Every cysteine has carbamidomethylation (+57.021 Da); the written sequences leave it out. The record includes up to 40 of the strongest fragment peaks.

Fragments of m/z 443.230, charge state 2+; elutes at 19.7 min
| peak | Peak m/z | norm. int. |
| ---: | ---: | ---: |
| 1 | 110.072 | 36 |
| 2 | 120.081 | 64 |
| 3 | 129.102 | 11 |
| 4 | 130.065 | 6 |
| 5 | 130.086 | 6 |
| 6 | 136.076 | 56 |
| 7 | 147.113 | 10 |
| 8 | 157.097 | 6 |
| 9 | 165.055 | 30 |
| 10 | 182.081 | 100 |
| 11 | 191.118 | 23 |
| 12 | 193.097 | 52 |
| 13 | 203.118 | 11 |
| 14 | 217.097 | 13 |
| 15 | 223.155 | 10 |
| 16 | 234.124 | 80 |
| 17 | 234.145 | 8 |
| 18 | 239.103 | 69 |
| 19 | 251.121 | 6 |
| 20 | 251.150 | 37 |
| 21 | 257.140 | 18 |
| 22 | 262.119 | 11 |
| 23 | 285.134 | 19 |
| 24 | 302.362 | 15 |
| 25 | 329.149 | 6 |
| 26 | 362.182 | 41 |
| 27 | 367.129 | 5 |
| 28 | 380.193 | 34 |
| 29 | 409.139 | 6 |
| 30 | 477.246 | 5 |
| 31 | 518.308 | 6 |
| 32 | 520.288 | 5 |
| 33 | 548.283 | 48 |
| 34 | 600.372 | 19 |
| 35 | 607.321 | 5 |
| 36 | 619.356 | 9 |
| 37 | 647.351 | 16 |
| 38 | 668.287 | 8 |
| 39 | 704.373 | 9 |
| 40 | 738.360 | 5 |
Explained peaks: 182.081 [y1 +Y] | 239.103 [y2 +G] | 251.150 [b2 +HL] | 380.193 [b3 +E] | 477.246 [b4 +P] | 548.283 [b5 +A] | 647.351 [b6 +V] | 704.373 [b7 +G] | 362.182 [b3-H2O] | 223.155 [a2] | 520.288 [a5] | 619.356 [a6] | 129.102 [internal VG-CO] | 157.097 [internal VG] | 110.072 [imm(H)] | 136.076 [imm(Y)]
Proposed sequence: HLEPAVGY - 50%; HIEPAVGY - 50%
Observed mass: 884.445 Da

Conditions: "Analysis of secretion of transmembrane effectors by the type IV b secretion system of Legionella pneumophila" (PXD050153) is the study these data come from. Source species: Legionella pneumophila. Proteins were proteolysed with trypsin. Spectra from Q Exactive, fragmentation method HCD.